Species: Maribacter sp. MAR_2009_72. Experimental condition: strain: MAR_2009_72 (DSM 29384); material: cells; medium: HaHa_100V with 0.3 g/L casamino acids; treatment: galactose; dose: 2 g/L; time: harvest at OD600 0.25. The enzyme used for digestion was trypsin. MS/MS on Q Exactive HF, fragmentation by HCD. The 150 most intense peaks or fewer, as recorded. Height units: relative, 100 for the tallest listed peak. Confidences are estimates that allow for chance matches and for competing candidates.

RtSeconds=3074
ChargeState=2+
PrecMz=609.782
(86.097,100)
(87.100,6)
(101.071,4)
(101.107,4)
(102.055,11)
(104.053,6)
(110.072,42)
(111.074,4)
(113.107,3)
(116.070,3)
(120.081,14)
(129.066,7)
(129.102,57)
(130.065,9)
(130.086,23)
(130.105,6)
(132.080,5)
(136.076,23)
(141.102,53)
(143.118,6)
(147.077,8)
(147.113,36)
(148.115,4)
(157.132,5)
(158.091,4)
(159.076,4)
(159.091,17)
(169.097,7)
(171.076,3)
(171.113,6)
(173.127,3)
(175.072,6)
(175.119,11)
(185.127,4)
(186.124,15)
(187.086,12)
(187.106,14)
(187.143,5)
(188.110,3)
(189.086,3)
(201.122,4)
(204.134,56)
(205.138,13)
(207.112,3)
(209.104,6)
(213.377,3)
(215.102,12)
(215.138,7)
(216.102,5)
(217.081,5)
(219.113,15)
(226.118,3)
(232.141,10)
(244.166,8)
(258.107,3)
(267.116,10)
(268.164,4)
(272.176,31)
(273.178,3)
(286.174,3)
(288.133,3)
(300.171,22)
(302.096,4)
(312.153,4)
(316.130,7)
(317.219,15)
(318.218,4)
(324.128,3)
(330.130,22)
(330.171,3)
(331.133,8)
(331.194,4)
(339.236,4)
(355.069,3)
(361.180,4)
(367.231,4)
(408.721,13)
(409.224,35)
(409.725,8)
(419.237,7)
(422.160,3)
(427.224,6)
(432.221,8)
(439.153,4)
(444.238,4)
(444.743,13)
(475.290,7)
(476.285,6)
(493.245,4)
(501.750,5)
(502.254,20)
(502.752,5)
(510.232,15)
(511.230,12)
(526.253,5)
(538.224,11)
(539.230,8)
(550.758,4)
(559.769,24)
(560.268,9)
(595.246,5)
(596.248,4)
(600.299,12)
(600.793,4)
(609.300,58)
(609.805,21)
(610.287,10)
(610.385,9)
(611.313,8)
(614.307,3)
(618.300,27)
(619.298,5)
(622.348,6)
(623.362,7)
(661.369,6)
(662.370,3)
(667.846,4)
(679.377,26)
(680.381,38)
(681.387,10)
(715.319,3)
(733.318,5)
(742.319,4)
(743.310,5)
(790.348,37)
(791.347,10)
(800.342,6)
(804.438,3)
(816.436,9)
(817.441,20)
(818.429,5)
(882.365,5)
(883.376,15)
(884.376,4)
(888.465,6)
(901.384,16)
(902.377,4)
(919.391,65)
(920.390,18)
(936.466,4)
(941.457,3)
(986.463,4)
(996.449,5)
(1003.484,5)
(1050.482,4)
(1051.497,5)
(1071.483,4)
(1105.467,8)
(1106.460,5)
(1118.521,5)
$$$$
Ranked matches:
1. IWEGDWAEGR 0.99
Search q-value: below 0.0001
Neutral mass: 1217.549 Da
Order not fixed by the main ion series: G4-D5
Fragment annotation:
86.097,imm. L/I
87.100,imm. L/I isotope
102.055,imm. E
158.091,y1-NH3
159.091,imm. W
175.119,y1
232.141,y2
258.107,int AEG
272.176,a2
273.178,a2 isotope
300.171,b2
302.096,int EGD
361.180,y3
432.221,y4
618.300,y5
619.298,y5 isotope
715.319,y6-H2O
790.348,y7
791.347,y7 isotope
901.384,y8-H2O
919.391,y8
920.390,y8 isotope
1105.467,y9